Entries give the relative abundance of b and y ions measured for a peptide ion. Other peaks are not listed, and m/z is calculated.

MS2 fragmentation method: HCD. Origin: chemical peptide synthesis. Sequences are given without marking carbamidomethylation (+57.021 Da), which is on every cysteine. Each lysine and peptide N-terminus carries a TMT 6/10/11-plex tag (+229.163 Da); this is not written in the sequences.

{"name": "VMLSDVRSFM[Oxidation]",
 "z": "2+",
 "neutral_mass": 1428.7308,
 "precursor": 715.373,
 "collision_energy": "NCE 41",
 "mz_array": [166.053,313.122,329.239,400.154,460.279,515.799,559.315,573.363,632.850,655.323,660.395,775.422,874.491],
 "intensity_array": [200,70,549,20,470,140,60,200,20,130,140,999,90],
 "assignment": ["y1","y2","b1","y3","b2","b7++","b8++","b3","b9++","y5","b4","b5","b6"]}

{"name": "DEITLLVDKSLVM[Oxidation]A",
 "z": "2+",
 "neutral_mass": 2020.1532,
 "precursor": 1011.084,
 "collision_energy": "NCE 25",
 "mz_array": [843.508,893.042,893.533,966.560],
 "intensity_array": [250,500,999,250],
 "assignment": ["b11++","b12++","y6","b13++"]}

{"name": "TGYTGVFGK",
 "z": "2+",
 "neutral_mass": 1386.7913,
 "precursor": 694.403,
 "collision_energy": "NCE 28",
 "mz_array": [331.218,376.276,388.239,433.297,551.303,580.366,652.350,679.434,709.372,736.456,808.440,837.503,955.509,1000.567,1057.588],
 "intensity_array": [929,400,450,889,659,999,450,190,300,549,460,390,190,110,270],
 "assignment": ["b1","y1","b2","y2","b3","y3","b4","y4","b5","y5","b6","y6","b7","y7","y8"]}

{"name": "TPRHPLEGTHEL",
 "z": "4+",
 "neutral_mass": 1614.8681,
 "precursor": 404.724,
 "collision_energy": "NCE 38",
 "mz_array": [132.102,241.148,292.690,331.218,354.208,361.219,398.203,409.745,466.287,499.251,530.809,556.273,559.319,584.372,609.843,685.315,721.431,798.399],
 "intensity_array": [70,90,809,290,20,999,130,130,90,30,120,40,180,390,60,40,20,20],
 "assignment": ["y1","b4+++","b3++","b1","b7+++","b4++","y3","b5++","b6++","y4","b7++","y5","b8++","b3","b9++","y6","b4","y7"]}

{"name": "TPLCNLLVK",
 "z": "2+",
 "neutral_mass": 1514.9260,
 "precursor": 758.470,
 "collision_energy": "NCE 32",
 "mz_array": [331.218,376.276,475.344,541.355,588.428,593.365,701.385,701.512,815.428,815.555,928.512,975.586,1041.596,1088.670,1140.665,1185.723],
 "intensity_array": [999,559,350,100,290,180,80,110,130,120,180,160,210,50,180,839],
 "assignment": ["b1","y1","y2","b3","y3","y8++","b4","y4","b5","y5","b6","y6","b7","y7","b8","y8"]}

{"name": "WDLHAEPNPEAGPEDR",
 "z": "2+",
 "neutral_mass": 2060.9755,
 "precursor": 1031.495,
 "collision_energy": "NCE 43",
 "mz_array": [175.119,290.146,416.250,516.241,531.276,573.263,644.361,781.419,852.457,870.395,981.499,1081.491,1210.533,1281.571,1418.630,1531.714],
 "intensity_array": [569,140,150,70,999,90,230,220,80,100,70,200,30,60,20,20],
 "assignment": ["y1","y2","b1","y4","b2","y5","b3","b4","b5","y8","b6","y10","y11","y12","y13","y14"]}

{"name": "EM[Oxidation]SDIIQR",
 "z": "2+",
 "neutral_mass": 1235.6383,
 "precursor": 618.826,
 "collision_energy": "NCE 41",
 "mz_array": [175.119,303.178,359.213,416.262,506.248,529.346,593.280,708.307,731.405,821.391,934.475],
 "intensity_array": [846,111,305,97,28,999,14,347,208,153,28],
 "assignment": ["y1","y2","b1","y3","b2","y4","b3","b4","y6","b5","b6"]}

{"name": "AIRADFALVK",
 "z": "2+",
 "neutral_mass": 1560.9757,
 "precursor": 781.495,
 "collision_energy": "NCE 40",
 "mz_array": [301.207,376.276,378.732,414.291,475.344,487.785,544.327,570.393,574.853,588.428,659.465,756.457,806.534,903.525,921.561,974.562,992.598,1087.646,1186.715],
 "intensity_array": [290,999,40,180,230,50,70,140,40,140,110,579,220,80,40,120,130,160,100],
 "assignment": ["b1","y1","b5++","b2","y2","b7++","b8++","b3","y8++","y3","y4","b5","y5","b6","y6","b7","y7","b8","b9"]}

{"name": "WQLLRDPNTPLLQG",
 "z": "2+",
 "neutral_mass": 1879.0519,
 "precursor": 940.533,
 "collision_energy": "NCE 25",
 "mz_array": [204.098,317.182,416.250,527.319,544.308,628.366,657.392,677.377,770.476,782.446,838.988,903.017,926.577,1041.604,1110.590,1353.748,1464.817],
 "intensity_array": [90,80,100,260,90,60,110,190,80,350,879,999,110,360,80,110,100],
 "assignment": ["y2","y3","b1","y5","b2","y6","b3","b9++","b4","b11++","b12++","b13++","b5","b6","y10","b9","y13"]}

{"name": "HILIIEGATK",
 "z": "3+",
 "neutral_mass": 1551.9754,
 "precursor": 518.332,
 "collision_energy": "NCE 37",
 "mz_array": [239.165,240.660,297.202,353.744,367.229,376.276,410.286,474.808,477.323,480.313,503.318,548.361,593.397,605.382,706.481,734.425,819.565,847.509,948.608,960.593],
 "intensity_array": [30,60,260,150,320,290,20,10,370,579,10,140,999,629,589,350,60,100,10,10],
 "assignment": ["y2++","b2++","b3++","b4++","b1","y1","b5++","b6++","y2","b2","b7++","y3","b3","y4","b4","y5","b5","y6","b6","y7"]}

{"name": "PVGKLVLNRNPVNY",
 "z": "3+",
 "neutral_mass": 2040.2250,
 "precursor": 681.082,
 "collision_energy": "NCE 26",
 "mz_array": [182.081,296.124,420.789,426.291,477.331,492.245,526.865,606.288,640.429,718.479,775.501,808.478,858.012,873.561,876.432,930.583,989.516,1088.585],
 "intensity_array": [268,585,268,171,487,244,999,122,146,171,317,146,98,487,98,49,122,73],
 "assignment": ["y1","y2","b4++","b2","b5++","y4","b6++","y5","b8++","b9++","b10++","y12++","y13++","b12++","y7","b13++","y8","y9"]}

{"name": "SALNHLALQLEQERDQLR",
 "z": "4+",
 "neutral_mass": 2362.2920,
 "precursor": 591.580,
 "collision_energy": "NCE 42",
 "mz_array": [175.119,288.203,317.202,344.198,376.716,388.239,416.262,433.258,468.777,472.749,501.323,531.289,593.812,615.366,657.842,714.384,730.401,749.902,752.425,806.444],
 "intensity_array": [294,29,73,44,250,220,176,59,73,88,309,59,44,999,73,103,15,382,73,147],
 "assignment": ["y1","y2","b1","y5++","b5++","b2","y3","b6++","b7++","y7++","b3","y4","y9++","b4","y10++","y11++","b17+++","y12++","b5","y13++"]}

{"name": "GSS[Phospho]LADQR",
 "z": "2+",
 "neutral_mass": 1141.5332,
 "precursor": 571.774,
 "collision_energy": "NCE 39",
 "mz_array": [175.119,287.192,303.178,374.224,418.204,489.242,602.326,840.370],
 "intensity_array": [160,50,999,50,20,20,30,30],
 "assignment": ["y1","b1","y2","b2","y3","y4","y5","b6"]}

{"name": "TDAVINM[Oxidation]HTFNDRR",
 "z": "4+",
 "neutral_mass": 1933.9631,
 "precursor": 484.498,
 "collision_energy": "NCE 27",
 "mz_array": [175.119,315.827,331.218,364.838,402.853,404.707,440.547,446.245,473.236,473.570,517.282,546.754,603.775,616.350,660.317,729.434,843.477],
 "intensity_array": [70,46,139,46,116,116,186,232,302,23,999,163,674,999,372,93,46],
 "assignment": ["y1","y7+++","b1","y8+++","y9+++","y6++","y10+++","b2","y7++","y11+++","b3","y8++","y9++","b4","y10++","b5","b6"]}